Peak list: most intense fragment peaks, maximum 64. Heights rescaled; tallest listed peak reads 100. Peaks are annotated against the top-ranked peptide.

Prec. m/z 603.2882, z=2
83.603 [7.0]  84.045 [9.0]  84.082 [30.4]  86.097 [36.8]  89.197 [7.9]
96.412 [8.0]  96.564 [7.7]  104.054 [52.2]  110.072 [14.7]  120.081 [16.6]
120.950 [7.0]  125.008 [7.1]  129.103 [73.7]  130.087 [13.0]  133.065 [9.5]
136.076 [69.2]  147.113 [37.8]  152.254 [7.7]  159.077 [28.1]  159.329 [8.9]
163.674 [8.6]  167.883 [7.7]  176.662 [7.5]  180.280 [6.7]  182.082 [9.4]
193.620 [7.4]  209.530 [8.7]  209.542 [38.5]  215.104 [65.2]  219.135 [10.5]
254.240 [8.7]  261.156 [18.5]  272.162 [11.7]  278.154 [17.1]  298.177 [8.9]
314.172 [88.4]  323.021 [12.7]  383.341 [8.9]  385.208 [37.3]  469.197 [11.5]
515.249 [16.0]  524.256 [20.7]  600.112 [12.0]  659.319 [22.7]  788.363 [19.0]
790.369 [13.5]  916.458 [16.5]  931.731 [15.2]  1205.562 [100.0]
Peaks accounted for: 84.05 [imm(E-H2O)], 84.08 [imm(K-NH3)], 104.05 [imm(M)], 120.08 [imm(F)], 129.10 [y1-H2O], 130.09 [y1-NH3], 136.08 [imm(Y)], 147.11 [y1], 159.08 [b2], 278.15 [y2], 515.25 [y8-H2O(2+)], 524.26 [y8(2+)], 659.32 [y5], 788.36 [y6], 916.46 [y7]
Proposed peptides: {"SAMKEFAYMK": 0.99}
Mass error: -0.2 ppm; Backbone bonds with an ion: 6 of 9; Source protein: Serine/threonine-protein kinase RIO2 (RIOK2, Q9BVS4); Taxon: Homo sapiens; Measured neutral mass: 1204.562 Da; Stretches of unproven order: S1-A2, F6-Y8

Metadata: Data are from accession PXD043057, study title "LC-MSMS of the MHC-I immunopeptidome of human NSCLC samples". Sample organism: Homo sapiens. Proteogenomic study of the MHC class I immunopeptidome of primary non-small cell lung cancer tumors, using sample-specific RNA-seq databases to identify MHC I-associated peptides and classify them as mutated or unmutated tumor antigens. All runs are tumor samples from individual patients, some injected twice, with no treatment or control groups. Experimental condition: material: lung tumor tissue; clinical group: non-small cell lung carcinoma; extract: MHC class I immunoprecipitation (W6/32), eluted peptides. Proteolytic digestion was not part of the sample preparation. MS instrument: orbitrap.